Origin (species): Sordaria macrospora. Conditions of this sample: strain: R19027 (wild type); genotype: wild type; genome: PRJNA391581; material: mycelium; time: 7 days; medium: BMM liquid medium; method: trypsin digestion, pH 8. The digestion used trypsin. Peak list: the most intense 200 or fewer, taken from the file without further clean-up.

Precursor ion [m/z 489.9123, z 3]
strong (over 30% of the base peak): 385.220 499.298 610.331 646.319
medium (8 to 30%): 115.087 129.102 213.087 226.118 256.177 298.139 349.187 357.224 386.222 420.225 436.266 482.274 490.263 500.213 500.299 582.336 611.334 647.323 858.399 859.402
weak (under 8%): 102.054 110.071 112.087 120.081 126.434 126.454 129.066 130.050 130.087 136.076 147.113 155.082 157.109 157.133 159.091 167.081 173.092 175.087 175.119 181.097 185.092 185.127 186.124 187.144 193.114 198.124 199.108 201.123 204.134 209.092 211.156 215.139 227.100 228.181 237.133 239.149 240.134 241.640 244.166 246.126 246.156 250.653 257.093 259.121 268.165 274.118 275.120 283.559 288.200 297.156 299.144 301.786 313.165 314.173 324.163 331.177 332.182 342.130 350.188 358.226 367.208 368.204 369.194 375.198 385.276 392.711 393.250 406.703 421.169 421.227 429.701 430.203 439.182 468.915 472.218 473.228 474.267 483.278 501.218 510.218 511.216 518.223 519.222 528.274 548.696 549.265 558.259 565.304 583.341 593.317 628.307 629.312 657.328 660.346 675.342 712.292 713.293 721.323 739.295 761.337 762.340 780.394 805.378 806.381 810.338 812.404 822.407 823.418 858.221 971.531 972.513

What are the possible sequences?
1. RVEPQPDPEAW[Oxidation]K	0.90

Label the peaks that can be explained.
147.113 -> y1, 349.187 -> y2, 420.225 -> y3, 549.265 -> y4, 646.319 -> y5, 858.399 -> y7, 429.701 -> y7++, 256.177 -> b2, 385.220 -> b3, 193.114 -> b3++, 482.274 -> b4, 241.640 -> b4++, 610.331 -> b5, 822.407 -> b7, 129.102 -> y1-H2O, 130.087 -> y1-NH3, 331.177 -> y2-H2O, 628.307 -> y5-H2O, 239.149 -> b2-NH3, 120.081 -> b2-NH3++, 367.208 -> b3-H2O, 297.156 -> b5-NH3++, 805.378 -> b7-NH3, 228.181 -> a2, 357.224 -> a3, 582.336 -> a5, 185.092 -> int PD-CO, 198.124 -> int PQ-CO, 213.087 -> int PD, 226.118 -> int PQ, 246.126 -> int AW[Oxidation]-CO, 274.118 -> int AW[Oxidation], 298.139 -> int PEA, 342.130 -> int DPE, 439.182 -> int PDPE, 500.213 -> int PEAW[Oxidation], 510.218 -> int PDPEA, 712.292 -> int PDPEAW[Oxidation], 102.054 -> E immonium, 112.087 -> R-NH3 immonium, 159.091 -> W immonium, 275.120 -> int AW[Oxidation] iso1, 299.144 -> int PEA iso1, 332.182 -> y2-H2O iso1, 350.188 -> y2 iso1, 358.226 -> a3 iso1, 386.222 -> b3 iso1, 421.227 -> y3 iso1, 483.278 -> b4 iso1, 501.218 -> int PEAW[Oxidation] iso1, 583.341 -> a5 iso1, 611.334 -> b5 iso1, 647.323 -> y5 iso1, 713.293 -> int PDPEAW[Oxidation] iso1, 806.381 -> b7-NH3 iso1, 859.402 -> y7 iso1

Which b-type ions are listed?
b2, b3, b4, b5 and b7.

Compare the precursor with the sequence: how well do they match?
The computed m/z is 489.9124; the error is therefore -0.2 ppm.